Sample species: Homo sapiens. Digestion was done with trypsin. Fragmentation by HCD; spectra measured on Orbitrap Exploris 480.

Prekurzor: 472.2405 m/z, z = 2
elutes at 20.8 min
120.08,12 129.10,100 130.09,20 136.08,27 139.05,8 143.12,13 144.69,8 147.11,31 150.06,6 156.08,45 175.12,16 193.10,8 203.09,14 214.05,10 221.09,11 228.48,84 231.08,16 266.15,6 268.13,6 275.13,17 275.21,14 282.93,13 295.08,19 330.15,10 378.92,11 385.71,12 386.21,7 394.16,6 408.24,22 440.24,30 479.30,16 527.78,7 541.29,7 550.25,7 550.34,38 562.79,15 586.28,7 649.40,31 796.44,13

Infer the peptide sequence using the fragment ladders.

A precursor at m/z 472.2405 with charge 2+ means a neutral mass of 942.466 Da.

The y ions, taken from the C-terminus, build up from water plus a proton (19.018):
y1 147.11: +128.09 = K
y2 275.21: +128.10 = K
y4 479.30: +204.09 = a mass that would fit F + G
y5 550.34: +71.04 = A
y6 649.40: +99.06 = V
y7 796.44: +147.04 = M(+15.99)
Going from the last y ion to the whole peptide (MH+): 147.03 = M(+15.99)

Together the steps give M[Oxidation]M[Oxidation]VA[gap 204.09]KK, with each open stretch written as its mass.

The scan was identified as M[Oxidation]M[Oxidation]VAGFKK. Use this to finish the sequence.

204.09 Da is GF, whose residues add up to 204.090.
The whole peptide comes to 942.467 Da, against 942.466 measured.

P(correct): 0.99
Matched peaks: immonium F 120.08 | y1-H2O+ 129.10 | y1-NH3+ 130.09 | y1+ 147.11 | b2-CH4SO+ 231.08 | y2+ 275.21 | b2+ 295.08 | b3-CH4SO+ 330.15 | precursor-CH4SO++ 440.24 | y4+ 479.30 | y5+ 550.34 | y6+ 649.40 | y7+ 796.44